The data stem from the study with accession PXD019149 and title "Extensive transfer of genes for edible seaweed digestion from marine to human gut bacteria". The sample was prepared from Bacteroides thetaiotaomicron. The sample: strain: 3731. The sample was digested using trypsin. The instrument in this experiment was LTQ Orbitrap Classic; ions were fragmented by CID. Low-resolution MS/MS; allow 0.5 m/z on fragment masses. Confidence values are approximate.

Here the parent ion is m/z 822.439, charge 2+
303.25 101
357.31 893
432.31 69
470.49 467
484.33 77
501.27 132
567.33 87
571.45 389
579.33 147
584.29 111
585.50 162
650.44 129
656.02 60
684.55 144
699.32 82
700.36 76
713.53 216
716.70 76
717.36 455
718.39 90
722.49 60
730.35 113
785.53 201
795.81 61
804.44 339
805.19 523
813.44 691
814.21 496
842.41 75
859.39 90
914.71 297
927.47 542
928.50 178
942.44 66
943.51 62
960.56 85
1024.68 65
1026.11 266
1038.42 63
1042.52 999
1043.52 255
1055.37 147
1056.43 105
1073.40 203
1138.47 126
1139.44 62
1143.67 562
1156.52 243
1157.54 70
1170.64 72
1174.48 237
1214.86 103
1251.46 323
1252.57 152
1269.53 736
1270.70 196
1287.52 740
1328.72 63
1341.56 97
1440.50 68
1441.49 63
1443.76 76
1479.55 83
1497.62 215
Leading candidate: VTDNATQETLTLPIK 90%
Chemical formula: C71H122N18O26 | Explained intensity: 57% | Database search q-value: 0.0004 | Neutral mass: 1642.863 Da | Residues whose order the peaks leave open: V1-T2, P13-I14
Fragment annotation: 357.31 is y3; 470.49 is y4; 484.33 is b5-NH3; 501.27 is b5; 571.45 is y5; 584.29 is b6-H2O; 656.02 is y12-H2O^2; 684.55 is y6; 713.53 is y13-H2O^2 or b7-NH3; 722.49 is y13^2; 730.35 is b7; 785.53 is y7; 813.44 is parent-H2O^2; 842.41 is b8-NH3; 859.39 is b8; 914.71 is y8; 942.44 is b9-H2O; 960.56 is b9; 1024.68 is y9-H2O; 1042.52 is y9; 1043.52 is y9 M+1; 1055.37 is b10-H2O; 1056.43 is b10-H2O M+1; 1073.40 is b10; 1143.67 is y10; 1156.52 is b11-H2O; 1174.48 is b11; 1214.86 is y11; 1287.52 is b12; 1328.72 is y12; 1443.76 is y13; 1497.62 is b14